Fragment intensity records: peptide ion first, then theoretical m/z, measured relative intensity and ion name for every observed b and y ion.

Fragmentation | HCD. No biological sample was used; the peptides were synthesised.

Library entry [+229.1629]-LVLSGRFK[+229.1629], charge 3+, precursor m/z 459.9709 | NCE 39
262.18	0.05 (y_2 2+)
340.23	0.03 (y_3 2+)
343.25	0.62 (b_1)
368.74	0.07 (y_4 2+)
376.28	0.66 (y_1)
412.25	0.08 (y_5 2+)
428.28	0.36 (b_6 2+)
442.32	1.00 (b_2)
468.80	0.14 (y_6 2+)
501.82	0.06 (b_7 2+)
518.33	0.38 (y_7 2+)
523.34	0.81 (y_2)
555.41	0.45 (b_3)
642.44	0.18 (b_4)
699.46	0.11 (b_5)
736.47	0.02 (y_4)
823.50	0.05 (y_5)
936.58	0.05 (y_6)
1035.65	0.03 (y_7)

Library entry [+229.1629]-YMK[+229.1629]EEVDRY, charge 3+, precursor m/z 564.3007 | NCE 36
182.08	0.08 (y_1)
338.18	0.52 (y_2)
393.23	0.14 (b_1)
441.27	0.10 (b_3 2+)
453.21	0.02 (y_3)
505.79	0.26 (b_4 2+)
524.27	0.06 (b_2)
552.28	0.14 (y_4)
570.31	0.64 (b_5 2+)
584.31	0.06 (y_7 2+)
619.85	0.18 (b_6 2+)
649.83	0.26 (y_8 2+)
677.36	1.00 (b_7 2+)
681.32	0.10 (y_5)
810.36	0.06 (y_6)

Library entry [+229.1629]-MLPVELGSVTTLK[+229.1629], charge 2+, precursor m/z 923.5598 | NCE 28
361.21	0.32 (b_1)
376.28	0.19 (y_1)
474.29	1.00 (b_2)
489.36	0.07 (y_2)
571.35	0.02 (b_3)
590.41	0.07 (y_3)
670.42	0.11 (b_4)
686.92	0.07 (y_11 2+)
691.46	0.18 (y_4)
743.46	0.10 (y_12 2+)
790.52	0.06 (y_5)
799.46	0.19 (b_5)
877.56	0.07 (y_6)
912.54	0.17 (b_6)
934.58	0.27 (y_7)
969.56	0.05 (b_7)
1047.66	0.17 (y_8)
1056.60	0.05 (b_8)
1155.66	0.07 (b_9)
1176.70	0.10 (y_9)
1256.71	0.05 (b_10)
1275.77	0.03 (y_10)
1357.76	0.04 (b_11)
1372.82	0.81 (y_11)
1470.84	0.05 (b_12)
1485.91	0.13 (y_12)

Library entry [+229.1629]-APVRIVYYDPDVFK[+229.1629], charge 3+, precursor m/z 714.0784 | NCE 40
301.21	0.34 (b_1)
327.22	0.21 (b_4 2+)
369.22	0.05 (y_4 2+)
376.28	0.47 (y_1)
383.76	0.04 (b_5 2+)
398.26	0.02 (b_2)
417.75	0.01 (y_5 2+)
433.29	0.07 (b_6 2+)
497.33	0.10 (b_3)
514.83	0.10 (b_7 2+)
523.34	0.50 (y_2)
596.36	0.07 (b_8 2+)
622.41	0.43 (y_3)
653.87	1.00 (b_9 2+)
702.40	0.02 (b_10 2+)
737.44	0.15 (y_4)
759.91	0.26 (b_11 2+)
766.51	0.02 (b_5)
809.45	0.02 (b_12 2+)
834.49	0.78 (y_5)
865.58	0.03 (b_6)
920.51	0.04 (y_13 2+)
949.52	0.06 (y_6)
1028.65	0.04 (b_7)
1112.58	0.03 (y_7)
1191.71	0.02 (b_8)
1275.65	0.03 (y_8)
1306.74	0.30 (b_9)
1374.71	0.02 (y_9)
1518.82	0.09 (b_11)

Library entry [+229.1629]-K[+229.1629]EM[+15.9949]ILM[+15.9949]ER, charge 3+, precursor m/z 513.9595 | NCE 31
175.12	1.00 (y_1)
294.22	0.14 (b_1 2+)
358.74	0.57 (b_2 2+)
432.26	0.14 (b_3 2+)
488.80	0.29 (b_4 2+)
545.34	0.43 (b_5 2+)
618.86	0.29 (b_6 2+)
683.38	0.43 (b_7 2+)

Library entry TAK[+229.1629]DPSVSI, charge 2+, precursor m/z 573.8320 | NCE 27
132.10	0.02 (y_1)
173.09	0.02 (b_2)
219.13	0.31 (y_2)
318.20	0.03 (y_3)
371.72	0.03 (b_5 2+)
405.23	0.02 (y_4)
415.23	0.19 (b_6 2+)
464.77	1.00 (b_7 2+)
502.29	0.15 (y_5)
508.28	0.42 (b_8 2+)
530.35	0.08 (b_3)
645.38	0.34 (b_4)
829.46	0.10 (b_6)
928.53	0.21 (b_7)

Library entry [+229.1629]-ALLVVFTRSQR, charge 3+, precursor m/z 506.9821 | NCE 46
175.12	0.45 (y_1)
301.21	0.44 (b_1)
303.18	0.04 (y_2)
324.18	0.03 (y_5 2+)
390.21	0.15 (y_3)
397.72	0.02 (y_6 2+)
414.29	0.93 (b_2)
447.25	0.02 (y_7 2+)
496.79	0.02 (y_8 2+)
527.38	1.00 (b_3)
546.31	0.01 (y_4)
553.33	0.04 (y_9 2+)
565.37	0.01 (b_8 2+)
609.87	0.04 (y_10 2+)
626.44	0.38 (b_4)
647.36	0.02 (y_5)
672.91	0.01 (b_10 2+)
725.51	0.07 (b_5)
794.43	0.04 (y_6)
872.58	0.01 (b_6)
893.50	0.05 (y_7)
992.56	0.04 (y_8)
1105.65	0.01 (y_9)